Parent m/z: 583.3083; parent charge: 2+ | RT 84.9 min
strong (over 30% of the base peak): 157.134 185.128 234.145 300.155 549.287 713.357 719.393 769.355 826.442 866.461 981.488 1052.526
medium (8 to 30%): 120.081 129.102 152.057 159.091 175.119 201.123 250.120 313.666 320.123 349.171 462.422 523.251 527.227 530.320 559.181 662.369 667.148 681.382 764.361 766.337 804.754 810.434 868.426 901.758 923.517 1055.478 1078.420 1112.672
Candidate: IADFGLSIDSK (prob. 99%)
PTMs: none
Calculated monoisotopic mass: 1164.6027 Da
Mass error: -0.5 ppm
Bond coverage: 8 of 10
Protein: Protein kinase domain-containing protein (CHLRE_12g537400v5, A0A2K3D589)
Position in protein: 361-371
Protein's organism: Chlamydomonas reinhardtii
Precursor neutral mass: 1164.602 Da
Peak identities:
| m/z | ion |
|---|---|
| 234.15 | y2 +SK |
| 349.17 | y3 +D |
| 549.29 | y5 +SI |
| 662.37 | y6 +L |
| 719.39 | y7 +G |
| 866.46 | y8 +F |
| 981.49 | y9 +D |
| 1052.53 | y10 +A |
| 185.13 | b2 +IA |
| 300.16 | b3 +D |
| 129.10 | y1-H2O |
| 157.13 | a2 |
| 201.12 | LS internal |
| 320.12 | DFG internal |
| 120.08 | imm F |

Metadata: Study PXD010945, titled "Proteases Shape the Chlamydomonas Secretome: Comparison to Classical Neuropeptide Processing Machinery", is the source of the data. This sample is of Chlamydomonas reinhardtii origin. The sample: material: soluble secretome of mating gametes; extract: SDS-PAGE gel slice, tryptic digest. The proteins underwent trypsin digestion. Acquisition instrument: Orbitrap Fusion.